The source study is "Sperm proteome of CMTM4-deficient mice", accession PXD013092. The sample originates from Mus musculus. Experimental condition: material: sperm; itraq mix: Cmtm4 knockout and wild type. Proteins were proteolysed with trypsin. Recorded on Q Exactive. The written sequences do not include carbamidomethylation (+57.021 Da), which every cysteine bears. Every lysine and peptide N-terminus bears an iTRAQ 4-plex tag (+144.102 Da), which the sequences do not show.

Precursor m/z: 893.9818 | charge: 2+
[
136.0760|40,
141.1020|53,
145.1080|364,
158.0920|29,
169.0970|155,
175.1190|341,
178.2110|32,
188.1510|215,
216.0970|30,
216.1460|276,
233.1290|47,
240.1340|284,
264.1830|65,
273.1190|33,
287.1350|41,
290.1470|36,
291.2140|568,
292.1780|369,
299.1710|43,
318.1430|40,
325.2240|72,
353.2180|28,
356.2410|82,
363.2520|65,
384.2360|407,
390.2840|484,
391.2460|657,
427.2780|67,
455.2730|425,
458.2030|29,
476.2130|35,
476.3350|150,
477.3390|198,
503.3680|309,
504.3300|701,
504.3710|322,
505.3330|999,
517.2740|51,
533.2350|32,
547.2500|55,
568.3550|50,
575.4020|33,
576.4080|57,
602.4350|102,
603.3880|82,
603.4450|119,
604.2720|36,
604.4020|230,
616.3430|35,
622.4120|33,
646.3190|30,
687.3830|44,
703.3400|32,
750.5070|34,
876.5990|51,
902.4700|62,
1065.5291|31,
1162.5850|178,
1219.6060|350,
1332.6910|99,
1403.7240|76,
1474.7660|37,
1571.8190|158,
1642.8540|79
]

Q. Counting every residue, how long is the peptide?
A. Residues: 16.

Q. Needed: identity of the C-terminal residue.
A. R, arginine.

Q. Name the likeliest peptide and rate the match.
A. APAAIGPYSQAVQVDR - 99%

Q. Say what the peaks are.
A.
- 455.2730: b4
- 384.2360: b3
- 145.1080: whole tag
- 1219.6060: y11
- 175.1190: y1
- 240.1340: int(PAA)
- 216.1460: b1
- 188.1510: a1
- 1162.5850: y10
- 1571.8190: y15
- 1332.6910: y12
- 356.2410: a3
- 1403.7240: y13
- 427.2780: a4
- 902.4700: y8
- 547.2500: int(PYSQA)
- 517.2740: y4
- 568.3550: b5
- 687.3830: y6
- 299.1710: int(QAV)
- 287.1350: int(SQA)
- 318.1430: int(GPY)
- 136.0760: Y immonium
- 1474.7660: y14
- 290.1470: y2
- 476.2130: int(PYSQ)
- 616.3430: y5
- 273.1190: y2-17
- 1065.5291: y9
- 646.3190: int(PYSQAV)
- 158.0920: y1-17
- 353.2180: int(PAAI)